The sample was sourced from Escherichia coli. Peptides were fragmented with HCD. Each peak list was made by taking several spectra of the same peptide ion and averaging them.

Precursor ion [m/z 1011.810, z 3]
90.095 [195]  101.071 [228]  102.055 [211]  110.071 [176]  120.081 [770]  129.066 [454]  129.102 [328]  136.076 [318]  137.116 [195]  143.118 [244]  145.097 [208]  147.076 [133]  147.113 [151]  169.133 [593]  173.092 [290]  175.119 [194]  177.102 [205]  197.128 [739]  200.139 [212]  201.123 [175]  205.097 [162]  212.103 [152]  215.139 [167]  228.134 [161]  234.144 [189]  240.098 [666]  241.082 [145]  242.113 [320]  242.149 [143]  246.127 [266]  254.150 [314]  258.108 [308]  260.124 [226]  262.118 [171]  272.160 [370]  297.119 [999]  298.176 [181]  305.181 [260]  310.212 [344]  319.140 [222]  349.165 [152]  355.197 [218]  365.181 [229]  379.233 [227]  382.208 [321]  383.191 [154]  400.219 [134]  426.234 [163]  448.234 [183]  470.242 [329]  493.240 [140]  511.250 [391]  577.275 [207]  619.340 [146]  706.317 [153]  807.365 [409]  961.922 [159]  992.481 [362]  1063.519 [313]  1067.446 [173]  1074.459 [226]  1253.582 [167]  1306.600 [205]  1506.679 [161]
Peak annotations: 101.07 -> immonium Q, 102.06 -> a1, 175.12 -> y1, 240.10 -> b2-H2O, 241.08 -> b2-NH3, 254.15 -> int GLT-H2O, 258.11 -> b2, 272.16 -> int GLT, 297.12 -> b3-H2O, 298.18 -> int TPV, 310.21 -> int PVL, 349.17 -> y3, 400.22 -> int QGLT, 448.23 -> y4, 470.24 -> int PVLC(cam), 511.25 -> b5-H2O, 577.28 -> y5, 706.32 -> y6, 807.37 -> y7, 961.92 -> y18(2+), 992.48 -> y9, 1063.52 -> y10, 1306.60 -> y12, 1506.68 -> y14
Proposed peptides: {"EQGLTPVLC(cam)IGETEAENEAGKTEEVCAR": "90%"}
Chemical formula: C124H205N35O49S2; Monoisotopic mass: 3032.4067 Da; Bond coverage: 12 of 27; Source protein: Triosephosphate isomerase (tpiA, P0A858); Location: 118-145